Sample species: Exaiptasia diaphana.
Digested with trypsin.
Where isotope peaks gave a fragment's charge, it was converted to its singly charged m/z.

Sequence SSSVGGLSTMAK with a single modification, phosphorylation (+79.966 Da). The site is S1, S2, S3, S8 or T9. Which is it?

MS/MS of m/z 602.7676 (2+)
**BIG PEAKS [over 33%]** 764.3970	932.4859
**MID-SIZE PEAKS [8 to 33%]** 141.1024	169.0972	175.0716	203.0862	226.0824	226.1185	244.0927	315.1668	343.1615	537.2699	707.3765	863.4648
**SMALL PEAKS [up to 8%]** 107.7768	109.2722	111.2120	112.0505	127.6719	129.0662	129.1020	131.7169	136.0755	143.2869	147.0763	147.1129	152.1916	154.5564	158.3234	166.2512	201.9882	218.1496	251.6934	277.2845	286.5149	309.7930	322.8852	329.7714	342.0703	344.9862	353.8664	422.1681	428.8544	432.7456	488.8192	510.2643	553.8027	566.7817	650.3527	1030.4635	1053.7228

The answer is S3, corresponding to SSS[Phospho]VGGLSTMAK. The signal assigned to b2+ at 175.0716 and y10+ at 1030.4635 is compatible with S3 and not with S2. What is seen for b2+ at 175.0716 and y10+ at 1030.4635 fits S3 and does not fit S1. Take y7+ at 707.3765, y8+ at 764.3970 and y9+ at 863.4648: this evidence fits S3 and not S8.

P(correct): 98%
Annotated peaks: 147.1129 y1+; 218.1496 y2+; 537.2699 y5+; 650.3527 y6+; 707.3765 y7+; 764.3970 y8+; 863.4648 y9+; 1030.4635 y10+; 175.0716 b2+; 342.0703 b3+; 129.1020 y1-H2O+; 932.4859 y10-H3PO4+; 510.2643 y11-H3PO4++; 244.0927 b3-H3PO4+; 343.1615 b4-H3PO4+; 147.0763 a2+; 203.0862 MA internal; 315.1668 GGLS internal